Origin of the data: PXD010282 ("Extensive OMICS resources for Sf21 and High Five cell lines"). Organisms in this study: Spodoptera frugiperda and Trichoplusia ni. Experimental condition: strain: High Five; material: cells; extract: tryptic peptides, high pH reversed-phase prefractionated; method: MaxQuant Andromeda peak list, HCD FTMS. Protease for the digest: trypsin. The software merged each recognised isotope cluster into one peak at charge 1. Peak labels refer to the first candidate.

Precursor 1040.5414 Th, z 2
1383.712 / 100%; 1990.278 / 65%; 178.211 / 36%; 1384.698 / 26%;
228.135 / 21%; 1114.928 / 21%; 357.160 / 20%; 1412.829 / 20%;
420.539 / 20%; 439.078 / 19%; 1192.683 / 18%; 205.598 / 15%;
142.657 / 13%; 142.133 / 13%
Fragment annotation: {"1383.71": "y14", "228.14": "b2 +VQ", "357.16": "internal PC(cam)V"}
Peptide matches: {"VQLPC(cam)VPGNEGVGIVEEVGK": "tentative"}
Observed mass: 2079.068 Da